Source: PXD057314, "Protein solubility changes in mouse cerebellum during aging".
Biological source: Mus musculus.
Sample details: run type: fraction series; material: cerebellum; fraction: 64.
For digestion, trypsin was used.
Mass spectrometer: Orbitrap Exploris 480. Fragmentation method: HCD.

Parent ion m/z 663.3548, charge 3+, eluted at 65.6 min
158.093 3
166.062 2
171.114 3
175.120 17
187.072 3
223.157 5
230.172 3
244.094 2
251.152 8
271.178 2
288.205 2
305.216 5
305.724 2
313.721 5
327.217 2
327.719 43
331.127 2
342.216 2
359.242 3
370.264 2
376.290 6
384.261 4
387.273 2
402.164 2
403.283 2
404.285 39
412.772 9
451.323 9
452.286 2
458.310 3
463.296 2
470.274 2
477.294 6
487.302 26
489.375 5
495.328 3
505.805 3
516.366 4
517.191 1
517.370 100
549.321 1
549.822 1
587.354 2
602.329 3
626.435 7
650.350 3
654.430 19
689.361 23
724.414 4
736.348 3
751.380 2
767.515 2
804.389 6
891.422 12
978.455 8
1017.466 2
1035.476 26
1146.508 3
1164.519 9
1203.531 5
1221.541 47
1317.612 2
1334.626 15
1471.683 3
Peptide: (+304.21)-VIHLGEGSSDSDQAIR
ID confidence: 0.99
Molecular formula: C77[13C]7H139N23[15N]2O30
Share of listed intensity explained: 91%
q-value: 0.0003
Protein match: Protein FAM234A (Fam234a, Q8C0Z1)
Protein's organism: Mus musculus
Neutral mass: 1987.043 Da
Residues whose order the peaks leave open: none
Fragment matches: 517.370 = b2; 1221.541 = y12; 327.719 = b3++; 404.285 = b1; 487.302 = y4; 1035.476 = y10; 689.361 = y6; 654.430 = b3; 175.120 = y1; 1334.626 = y13; 891.422 = y8; 412.772 = b5++; 1164.519 = y11; 978.455 = y9; 251.152 = IH internal; 626.435 = a3; 804.389 = y7; 376.290 = a1; 477.294 = b6++; 1203.531 = y12-H2O; 305.216 = cleaved tag; 223.157 = IH-CO internal; 489.375 = a2; 384.261 = b4++; 359.242 = y3; 602.329 = y5; 158.093 = y1-NH3; 1471.683 = y14; 650.350 = b10++; 1146.508 = y11-H2O; 505.805 = b7++; 187.072 = GE internal; 736.348 = y14++; 171.114 = LG internal; 244.094 = DQ internal; 288.205 = y2; 470.274 = y4-NH3; 751.380 = b12++; 402.164 = SDQA internal; 767.515 = b4; 331.127 = SDQ internal; 271.178 = y2-NH3; 342.216 = y3-NH3; 1017.466 = y10-H2O; 549.822 = b8++ isotope; 549.321 = b8++